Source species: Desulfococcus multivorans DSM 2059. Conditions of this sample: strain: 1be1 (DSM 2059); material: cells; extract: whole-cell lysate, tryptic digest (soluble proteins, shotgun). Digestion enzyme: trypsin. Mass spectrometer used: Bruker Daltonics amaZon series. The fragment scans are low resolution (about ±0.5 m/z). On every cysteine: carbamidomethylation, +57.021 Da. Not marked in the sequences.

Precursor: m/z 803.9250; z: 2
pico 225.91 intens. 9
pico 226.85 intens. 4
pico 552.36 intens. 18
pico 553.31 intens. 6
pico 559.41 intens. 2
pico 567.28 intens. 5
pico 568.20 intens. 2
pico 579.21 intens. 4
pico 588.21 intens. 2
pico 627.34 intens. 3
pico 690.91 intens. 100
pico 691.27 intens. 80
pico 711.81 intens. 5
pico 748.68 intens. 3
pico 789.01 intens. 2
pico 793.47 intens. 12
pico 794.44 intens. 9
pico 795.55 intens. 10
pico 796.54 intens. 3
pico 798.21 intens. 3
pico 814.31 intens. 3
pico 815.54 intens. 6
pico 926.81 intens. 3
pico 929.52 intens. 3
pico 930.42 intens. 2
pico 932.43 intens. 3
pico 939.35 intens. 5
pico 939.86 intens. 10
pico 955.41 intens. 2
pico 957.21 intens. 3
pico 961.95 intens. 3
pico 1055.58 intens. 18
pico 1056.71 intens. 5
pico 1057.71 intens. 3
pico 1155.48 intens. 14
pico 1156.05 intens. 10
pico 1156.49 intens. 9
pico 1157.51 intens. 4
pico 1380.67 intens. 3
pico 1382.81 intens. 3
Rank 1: ILPKPEDFDYTIR 0.90
PTMs: none
Formula: C75H115N17O22
Calculated monoisotopic mass: 1605.8403 Da
Precursor mass error: -3.0 ppm
Intensity explained: 47%
Backbone bonds with an ion: 5 of 12
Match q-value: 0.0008
Precursor neutral mass: 1605.835 Da
Fragment assignments: 552.36: y4 | 814.31: y6 | 929.52: y7 | 1155.48: y9 | 1380.67: y11 | 690.91: y11²⁺ | 793.47: b7 | 1055.58: b9 | 553.31: y4 M+1 | 930.42: y7 M+1 | 1056.71: b9 M+1